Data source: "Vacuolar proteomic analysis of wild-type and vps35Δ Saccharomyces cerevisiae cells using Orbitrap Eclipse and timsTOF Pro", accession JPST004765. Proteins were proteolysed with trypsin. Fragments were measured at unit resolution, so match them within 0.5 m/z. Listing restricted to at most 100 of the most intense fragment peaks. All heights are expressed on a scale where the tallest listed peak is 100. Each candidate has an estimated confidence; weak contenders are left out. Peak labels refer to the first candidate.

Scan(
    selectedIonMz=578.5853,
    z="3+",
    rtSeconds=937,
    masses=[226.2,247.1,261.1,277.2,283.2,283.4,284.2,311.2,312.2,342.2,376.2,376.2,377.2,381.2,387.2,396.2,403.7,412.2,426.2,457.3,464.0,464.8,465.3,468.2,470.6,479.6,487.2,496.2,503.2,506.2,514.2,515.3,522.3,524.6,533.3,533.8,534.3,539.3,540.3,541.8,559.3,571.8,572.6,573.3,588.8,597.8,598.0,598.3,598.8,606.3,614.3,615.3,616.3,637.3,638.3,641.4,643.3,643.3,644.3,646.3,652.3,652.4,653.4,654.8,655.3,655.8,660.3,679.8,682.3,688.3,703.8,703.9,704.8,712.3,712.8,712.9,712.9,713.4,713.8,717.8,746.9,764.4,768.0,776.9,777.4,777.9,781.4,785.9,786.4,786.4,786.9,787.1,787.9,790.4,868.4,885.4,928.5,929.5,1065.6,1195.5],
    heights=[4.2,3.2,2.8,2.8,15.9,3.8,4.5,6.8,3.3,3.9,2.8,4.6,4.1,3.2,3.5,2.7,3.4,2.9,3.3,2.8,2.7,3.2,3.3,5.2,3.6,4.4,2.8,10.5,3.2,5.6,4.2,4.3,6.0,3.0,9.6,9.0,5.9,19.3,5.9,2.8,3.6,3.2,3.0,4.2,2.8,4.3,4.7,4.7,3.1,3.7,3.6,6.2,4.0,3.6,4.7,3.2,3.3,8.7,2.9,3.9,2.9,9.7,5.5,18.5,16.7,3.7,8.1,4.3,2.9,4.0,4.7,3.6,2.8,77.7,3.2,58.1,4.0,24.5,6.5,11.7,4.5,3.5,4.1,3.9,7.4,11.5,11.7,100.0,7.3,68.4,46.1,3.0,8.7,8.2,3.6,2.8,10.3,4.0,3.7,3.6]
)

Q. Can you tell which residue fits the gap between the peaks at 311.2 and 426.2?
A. The interval measures 115.0 and matches aspartate (D), residue mass 115.0.

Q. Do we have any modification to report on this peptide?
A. No modification to report.

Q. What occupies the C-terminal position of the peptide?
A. The residue is lysine (K).

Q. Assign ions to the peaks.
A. 376.2 y3 +NDK; 539.3 y4 +Y; 652.4 y5 +L; 781.4 y6 +E; 928.5 y7 +F; 464.8 y7(2+); 1065.6 y8 +H; 533.3 y8(2+); 597.8 y9(2+) +E; 654.8 y10(2+) +N; 712.3 y11(2+) +D; 785.9 y12(2+) +F; 311.2 b2 +YF; 426.2 b3 +D; 403.7 b6(2+) +NEH; 541.8 b8(2+) +FE; 1195.5 b9 +L; 679.8 b10(2+) +Y; 283.2 a2; 929.5 y7 13C

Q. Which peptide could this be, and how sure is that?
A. YFDNEHFELYNDK (confidence 0.99)

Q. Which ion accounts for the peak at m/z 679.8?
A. The peak at m/z 679.8 is the ion b10(2+), which here means the first 10 residues (YFDNEHFELY), charge 2+.

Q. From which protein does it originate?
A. Vacuolar transporter chaperone complex subunit 2 (VTC2, P43585), residues 282 to 294.

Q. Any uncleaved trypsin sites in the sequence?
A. None present.